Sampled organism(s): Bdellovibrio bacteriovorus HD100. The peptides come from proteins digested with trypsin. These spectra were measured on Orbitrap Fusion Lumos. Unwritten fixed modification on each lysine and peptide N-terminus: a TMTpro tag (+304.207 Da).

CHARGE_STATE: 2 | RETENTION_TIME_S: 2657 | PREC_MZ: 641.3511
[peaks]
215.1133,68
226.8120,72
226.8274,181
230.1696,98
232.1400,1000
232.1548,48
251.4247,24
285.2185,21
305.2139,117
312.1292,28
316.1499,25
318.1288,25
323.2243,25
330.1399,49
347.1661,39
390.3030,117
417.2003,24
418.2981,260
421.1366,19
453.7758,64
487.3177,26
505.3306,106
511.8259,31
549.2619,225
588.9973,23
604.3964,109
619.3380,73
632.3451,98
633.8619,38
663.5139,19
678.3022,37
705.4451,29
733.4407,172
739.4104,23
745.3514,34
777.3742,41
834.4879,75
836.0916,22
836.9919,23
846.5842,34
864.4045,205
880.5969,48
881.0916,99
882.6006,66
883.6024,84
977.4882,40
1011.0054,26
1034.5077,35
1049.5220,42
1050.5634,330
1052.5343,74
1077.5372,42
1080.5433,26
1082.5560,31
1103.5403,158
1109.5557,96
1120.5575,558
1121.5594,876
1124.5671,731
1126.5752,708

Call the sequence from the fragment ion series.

In neutral form, the 2+ precursor at m/z 641.3511 has a mass of 1280.688 Da.

y series read C-terminus first; origin at water plus a proton (19.018):
y2 232.1400: +213.1222 = a gap, perhaps G + R, or N + V
y3 347.1661: +115.0261 = D
y5 549.2619: +202.0958 = a gap, perhaps A + M, or C + V, or T + T
y6 678.3022: +129.0403 = E
y7 777.3742: +99.0720 = V
y8 864.4045: +87.0303 = S
Beyond the last y ion, up to the whole peptide (MH+): 417.29 = L/I with the terminal +304.21

b ladder from the N-terminus, baseline proton = 1.007:
b1 418.2981: +417.2908 = L/I with the terminal +304.21
b2 505.3306: +87.0325 = S
b3 604.3964: +99.0658 = V
b4 733.4407: +129.0443 = E
b5 834.4879: +101.0472 = T
b7 1050.5634: +216.0755 = a gap, perhaps C + L/I, or D + T, or E + S
Beyond the last b ion, up to the whole peptide (MH+, less water): 213.12 = a gap, perhaps G + R, or N + V

Given the precursor mass, the b ion at 834.4879 and the y ion at 347.1661 break bonds that are 101.05 apart: T

Together the steps give LSVETTD(213.1222 Da), with each open stretch written as its mass. L stands for leucine or isoleucine, which have the same mass.

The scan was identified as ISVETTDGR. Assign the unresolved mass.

GR accounts for the 213.1222 gap (calc. 213.123).
The whole peptide comes to 1280.690 Da, against 1280.688 measured.

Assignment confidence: almost certain, 99%
Fragment matches: 232.1400 is y2, 347.1661 is y3, 549.2619 is y5, 678.3022 is y6, 777.3742 is y7, 864.4045 is y8, 418.2981 is b1, 505.3306 is b2, 604.3964 is b3, 733.4407 is b4, 834.4879 is b5, 1050.5634 is b7, 215.1133 is y2-NH3, 330.1399 is y3-NH3, 487.3177 is b2-H2O, 390.3030 is a1, 705.4451 is a4, 632.3451 is precursor-H2O 2+, 316.1499 is internal SVE, 318.1288 is internal TTD, 417.2003 is internal SVET, 305.2139 is intact tag